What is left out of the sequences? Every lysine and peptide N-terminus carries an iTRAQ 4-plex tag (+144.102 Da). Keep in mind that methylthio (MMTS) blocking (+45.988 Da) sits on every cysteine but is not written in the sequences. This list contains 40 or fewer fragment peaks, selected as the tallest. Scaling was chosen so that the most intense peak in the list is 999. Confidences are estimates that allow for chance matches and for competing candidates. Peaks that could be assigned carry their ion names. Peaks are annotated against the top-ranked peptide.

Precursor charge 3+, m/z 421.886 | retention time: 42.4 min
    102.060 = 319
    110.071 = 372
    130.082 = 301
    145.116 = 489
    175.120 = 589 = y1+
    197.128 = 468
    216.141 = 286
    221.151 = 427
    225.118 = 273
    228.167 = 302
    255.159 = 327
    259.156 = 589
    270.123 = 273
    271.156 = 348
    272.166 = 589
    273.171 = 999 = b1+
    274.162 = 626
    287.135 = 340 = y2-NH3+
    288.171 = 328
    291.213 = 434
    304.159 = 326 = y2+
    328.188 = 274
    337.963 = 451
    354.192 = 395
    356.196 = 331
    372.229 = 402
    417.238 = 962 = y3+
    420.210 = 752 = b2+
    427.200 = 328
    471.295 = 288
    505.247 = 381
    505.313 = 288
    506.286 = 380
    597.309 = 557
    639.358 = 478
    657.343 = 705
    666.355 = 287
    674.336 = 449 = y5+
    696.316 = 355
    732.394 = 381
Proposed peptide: QM[+15.9949]IGQELER
Confidence: 99%
Lower-ranked matches: none in contention
Chemical formula: C49[13C]3H90N15[15N]O18S
Calculated mass: 1262.6411 Da
Intensity explained: 25%
Order not shown by the fragments: I3-G4, Q5-E6

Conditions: The sample material stems from Acidithiobacillus ferrooxidans ATCC 53993. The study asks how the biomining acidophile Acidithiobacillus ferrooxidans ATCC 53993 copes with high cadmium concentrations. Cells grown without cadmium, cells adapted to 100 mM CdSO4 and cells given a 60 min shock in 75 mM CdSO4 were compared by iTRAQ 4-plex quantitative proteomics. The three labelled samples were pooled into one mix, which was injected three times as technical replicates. Sample conditions: strain: ATCC 53993; material: cells; itraq mix: control (114), adapted to 100 mM CdSO4 (115), 60 min shock in 75 mM CdSO4 (116). Proteins were cut into peptides with trypsin. MS/MS acquired on TripleTOF 5600.